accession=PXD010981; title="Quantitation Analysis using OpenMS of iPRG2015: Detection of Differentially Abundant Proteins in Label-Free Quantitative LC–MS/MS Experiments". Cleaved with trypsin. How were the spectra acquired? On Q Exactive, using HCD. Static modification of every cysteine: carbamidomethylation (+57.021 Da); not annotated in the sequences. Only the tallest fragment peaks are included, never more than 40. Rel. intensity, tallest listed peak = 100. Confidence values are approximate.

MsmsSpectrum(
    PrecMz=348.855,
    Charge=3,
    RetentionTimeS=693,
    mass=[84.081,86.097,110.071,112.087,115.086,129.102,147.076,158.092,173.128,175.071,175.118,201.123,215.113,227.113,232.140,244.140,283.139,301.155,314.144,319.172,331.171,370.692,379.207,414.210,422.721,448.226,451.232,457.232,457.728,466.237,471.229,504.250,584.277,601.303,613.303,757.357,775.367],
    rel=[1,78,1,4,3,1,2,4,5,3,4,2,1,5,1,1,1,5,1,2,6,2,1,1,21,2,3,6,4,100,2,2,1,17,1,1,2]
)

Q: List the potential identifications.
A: ISSRPGQSGR
Confidence: very high

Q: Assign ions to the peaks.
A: 86.097: imm L/I, 112.087: imm R-NH3, 147.076: int(SS-CO), 158.092: y1-NH3, 173.128: a2, 175.071: int(SS), 175.118: y1, 201.123: b2, 215.113: y2-NH3, 232.140: y2, 244.140: int(SR), 283.139: int(PGQ), 301.155: y6^2+, 319.172: y3, 331.171: int(SSR), 370.692: y7-NH3^2+, 379.207: y7^2+, 414.210: y8-NH3^2+, 422.721: y8^2+, 457.232: y9-H2O^2+, 457.728: y9-NH3^2+, 466.237: y9^2+, 504.250: y5, 584.277: y6-NH3, 601.303: y6